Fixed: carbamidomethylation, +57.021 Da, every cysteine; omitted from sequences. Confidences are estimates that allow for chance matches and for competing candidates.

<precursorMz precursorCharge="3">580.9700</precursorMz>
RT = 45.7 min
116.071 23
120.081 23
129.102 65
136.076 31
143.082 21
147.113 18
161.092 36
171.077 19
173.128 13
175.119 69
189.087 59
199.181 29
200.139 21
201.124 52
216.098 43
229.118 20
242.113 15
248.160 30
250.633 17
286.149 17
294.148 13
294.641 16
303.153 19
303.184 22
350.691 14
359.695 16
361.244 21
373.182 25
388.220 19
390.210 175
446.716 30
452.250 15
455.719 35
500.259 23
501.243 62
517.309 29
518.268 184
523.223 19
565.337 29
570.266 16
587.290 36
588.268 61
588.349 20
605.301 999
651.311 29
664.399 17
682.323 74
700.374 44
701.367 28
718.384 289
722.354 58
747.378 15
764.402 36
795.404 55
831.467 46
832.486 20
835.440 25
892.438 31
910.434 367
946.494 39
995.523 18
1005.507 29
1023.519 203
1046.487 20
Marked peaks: [(136.076, "imm. Y"), (173.128, "int(LS-CO)"), (175.119, "y1"), (201.124, "int(LS)"), (216.098, "int(SQ)"), (229.118, "int(LD)"), (250.633, "y4-H2O(2+)"), (286.149, "y2-NH3"), (294.148, "y5-H2O(2+)"), (294.641, "y5-NH3(2+)"), (303.153, "y5(2+)"), (350.691, "y6-H2O(2+)"), (359.695, "y6(2+)"), (373.182, "y3-NH3"), (390.210, "y3"), (446.716, "b7-H2O(2+)"), (455.719, "b7(2+)"), (500.259, "y4-H2O"), (501.243, "y4-NH3"), (518.268, "y4"), (587.290, "y5-H2O"), (588.268, "y5-NH3"), (605.301, "y5"), (682.323, "b5"), (700.374, "y6-H2O"), (701.367, "y6-NH3"), (718.384, "y6"), (795.404, "b6"), (831.467, "y7"), (892.438, "b7-H2O"), (910.434, "b7"), (946.494, "y8"), (1005.507, "b8-H2O"), (1023.519, "b8")]
Proposed peptide: RSKM(ox)YLDLLSQSQR
Probability correct: 90%
PTMs: oxidation on M4 | Formula: C73H125N23O24S | Calculated mass: 1739.8989 Da | Matched intensity: 80% | Backbone bonds with an ion: 8 of 13 | Protein match: Regulator of G-protein signaling 8 (RGS8, P57771) | Organism: Homo sapiens | Precursor neutral mass: 1739.888 Da | Order taken from the database: R1-Y5, S12-Q13

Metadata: The origin of the sample is Homo sapiens. Tandem mass spectra were obtained by HCD.